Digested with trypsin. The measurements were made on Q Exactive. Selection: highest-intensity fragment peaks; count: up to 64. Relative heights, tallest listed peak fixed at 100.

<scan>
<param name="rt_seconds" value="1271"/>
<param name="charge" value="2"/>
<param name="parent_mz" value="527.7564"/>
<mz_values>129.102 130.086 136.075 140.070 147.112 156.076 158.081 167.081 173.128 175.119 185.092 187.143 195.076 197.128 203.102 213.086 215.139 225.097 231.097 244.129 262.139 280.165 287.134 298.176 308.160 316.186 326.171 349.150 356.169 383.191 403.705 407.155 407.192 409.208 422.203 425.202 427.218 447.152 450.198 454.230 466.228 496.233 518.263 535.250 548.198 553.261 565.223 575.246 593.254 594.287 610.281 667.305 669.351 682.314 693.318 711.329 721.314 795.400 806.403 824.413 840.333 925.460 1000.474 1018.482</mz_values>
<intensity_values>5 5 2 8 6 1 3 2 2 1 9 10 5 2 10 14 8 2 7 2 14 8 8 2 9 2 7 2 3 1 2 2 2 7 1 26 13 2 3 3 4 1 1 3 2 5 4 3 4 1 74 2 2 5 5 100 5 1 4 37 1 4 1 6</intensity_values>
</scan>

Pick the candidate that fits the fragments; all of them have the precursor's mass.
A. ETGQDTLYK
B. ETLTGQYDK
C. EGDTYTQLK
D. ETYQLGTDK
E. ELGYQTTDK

It is B, ETLTGQYDK.

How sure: confident, 99%
Annotated peaks: 711.329: y6, 610.281: y5, 824.413: y7, 425.202: y3, 213.086: b2-18, 262.139: y2, 427.218: b4-18, 187.143: int TL-28, 203.102: a2, 287.134: int TGQ, 215.139: int TL, 326.171: b3-18, 231.097: b2, 147.112: y1, 693.318: y6-18, 129.102: y1-18, 553.261: y4, 130.086: y1-17, 593.254: y5-17, 806.403: y7-18, 925.460: y8, 356.169: y6^2, 450.198: int TGQY, 454.230: y8-18^2, 535.250: y4-18, 136.075: imm(Y), 244.129: y2-18, 407.155: int QYD, 349.150: int GQY, 407.192: y3-18, 403.705: y7-18^2, 197.128: int TL-18, 316.186: a3